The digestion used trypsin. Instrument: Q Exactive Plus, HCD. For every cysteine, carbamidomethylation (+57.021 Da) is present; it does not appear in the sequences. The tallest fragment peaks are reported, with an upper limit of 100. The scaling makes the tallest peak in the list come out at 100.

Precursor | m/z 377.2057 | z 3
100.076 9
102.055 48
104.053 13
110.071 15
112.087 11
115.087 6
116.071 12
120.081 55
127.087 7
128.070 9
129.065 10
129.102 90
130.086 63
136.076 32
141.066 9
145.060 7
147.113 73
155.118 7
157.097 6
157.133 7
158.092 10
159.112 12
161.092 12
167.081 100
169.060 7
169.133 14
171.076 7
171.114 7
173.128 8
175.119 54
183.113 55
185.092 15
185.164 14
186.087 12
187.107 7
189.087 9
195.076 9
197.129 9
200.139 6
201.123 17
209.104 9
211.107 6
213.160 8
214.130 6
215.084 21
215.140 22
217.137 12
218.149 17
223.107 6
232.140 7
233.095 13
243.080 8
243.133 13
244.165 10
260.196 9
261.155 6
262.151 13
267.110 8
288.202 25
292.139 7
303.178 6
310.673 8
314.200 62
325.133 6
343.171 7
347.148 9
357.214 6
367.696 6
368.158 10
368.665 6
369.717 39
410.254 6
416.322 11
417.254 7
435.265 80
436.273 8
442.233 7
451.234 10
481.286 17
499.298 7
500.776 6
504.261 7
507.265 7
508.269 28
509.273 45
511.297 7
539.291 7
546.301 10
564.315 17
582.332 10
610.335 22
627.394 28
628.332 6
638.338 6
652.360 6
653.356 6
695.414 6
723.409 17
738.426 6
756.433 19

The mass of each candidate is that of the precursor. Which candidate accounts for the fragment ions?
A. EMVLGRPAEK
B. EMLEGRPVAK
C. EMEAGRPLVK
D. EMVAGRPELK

B, peptide EMLEGRPVAK.

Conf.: 0.99
Assignments:
ion	m/z
a1	102.055
imm(M)	104.053
imm(R-NH3)	112.087
y1-H2O	129.102
y1-NH3	130.086
y1	147.113
y3++	159.112
y2-H2O	200.139
y2-NH3	201.123
y2	218.149
a2	233.095
b2-H2O	243.080
y6++	314.200
internal EGR	343.171
y7-H2O++	369.717
y8++	435.265
y9++	500.776
y6	627.394
y7-H2O	738.426
y7	756.433